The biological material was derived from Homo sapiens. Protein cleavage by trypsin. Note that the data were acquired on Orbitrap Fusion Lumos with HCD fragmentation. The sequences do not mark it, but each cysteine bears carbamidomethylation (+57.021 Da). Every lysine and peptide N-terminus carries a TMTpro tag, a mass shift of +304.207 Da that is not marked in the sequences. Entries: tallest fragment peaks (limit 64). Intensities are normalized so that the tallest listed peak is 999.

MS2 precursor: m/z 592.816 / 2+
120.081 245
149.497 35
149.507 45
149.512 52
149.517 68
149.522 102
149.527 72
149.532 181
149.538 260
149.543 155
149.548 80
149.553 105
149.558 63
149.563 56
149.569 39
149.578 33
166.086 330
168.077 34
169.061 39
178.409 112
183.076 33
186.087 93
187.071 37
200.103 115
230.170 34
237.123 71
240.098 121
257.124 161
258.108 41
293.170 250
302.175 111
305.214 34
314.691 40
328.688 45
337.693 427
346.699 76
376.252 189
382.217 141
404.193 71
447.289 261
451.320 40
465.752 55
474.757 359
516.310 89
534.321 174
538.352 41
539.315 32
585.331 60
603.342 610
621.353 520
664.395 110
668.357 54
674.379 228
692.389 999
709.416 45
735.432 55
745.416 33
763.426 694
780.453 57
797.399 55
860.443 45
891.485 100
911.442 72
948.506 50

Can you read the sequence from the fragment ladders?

Neutral precursor mass: 1183.617 Da, from m/z 592.816 at charge 2+.

b series, N-terminal end first, starting from the mass of a proton (1.007):
b1 376.252: +375.245 = A with the terminal +304.21
b2 447.289: +71.037 = A
b3 534.321: +87.032 = S
b4 621.353: +87.032 = S
b5 692.389: +71.036 = A
b6 763.426: +71.037 = A
b7 891.485: +128.059 = Q
b8 948.506: +57.021 = G
Between the last b ion and the whole peptide (MH+ - H2O): 218.11 = perhaps A + F (order unknown)

The steps fix AASSAAQG<gap 218.11>, where a mass stands for residues that they leave open.

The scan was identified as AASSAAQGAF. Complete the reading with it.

218.11: AF, 218.106 by calculation
The peptide's calculated mass is 1183.616 Da.

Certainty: secure
Labelled peaks:
* 120.081 = imm F
* 166.086 = y1
* 186.087 = QG internal
* 200.103 = AQ internal
* 237.123 = y2
* 257.124 = AQG internal
* 305.214 = whole tag
* 376.252 = b1
* 404.193 = y4-H2O
* 447.289 = b2
* 516.310 = b3-H2O
* 534.321 = b3
* 603.342 = b4-H2O
* 621.353 = b4
* 664.395 = a5
* 674.379 = b5-H2O
* 692.389 = b5
* 735.432 = a6
* 745.416 = b6-H2O
* 763.426 = b6
* 891.485 = b7
* 948.506 = b8